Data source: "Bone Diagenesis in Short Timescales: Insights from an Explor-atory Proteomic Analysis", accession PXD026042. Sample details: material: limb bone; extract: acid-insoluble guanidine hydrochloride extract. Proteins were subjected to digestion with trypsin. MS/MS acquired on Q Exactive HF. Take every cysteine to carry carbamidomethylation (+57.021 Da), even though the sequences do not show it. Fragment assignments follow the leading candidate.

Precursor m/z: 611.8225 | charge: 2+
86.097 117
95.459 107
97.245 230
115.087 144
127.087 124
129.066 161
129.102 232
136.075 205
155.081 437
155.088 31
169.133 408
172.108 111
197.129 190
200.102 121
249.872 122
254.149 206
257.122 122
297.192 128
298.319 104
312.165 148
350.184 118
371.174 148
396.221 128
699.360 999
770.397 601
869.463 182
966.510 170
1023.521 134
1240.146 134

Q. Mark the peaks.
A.
699.36 → y6
350.18 → y6 2+
770.40 → y7 +A
869.46 → y8 +V
966.51 → y9 +P
1023.52 → y10 +G
129.07 → b2 +GA
200.10 → b3 +A
257.12 → b4 +G
312.17 → y3-NH3
172.11 → a3
127.09 → internal GP-CO
155.08 → internal GP
169.13 → internal PV-CO
197.13 → internal PV
254.15 → internal GPV
371.17 → internal PLC
86.10 → imm L/I

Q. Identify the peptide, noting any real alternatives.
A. GAAGPVAPLCPGR (prob. 99%)

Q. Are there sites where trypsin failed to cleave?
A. There are none.

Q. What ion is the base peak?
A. m/z 699.360, ion y6, the last 6 residues (PLCPGR), charge 1+.

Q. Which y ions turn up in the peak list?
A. y6, y7, y8, y9 and y10.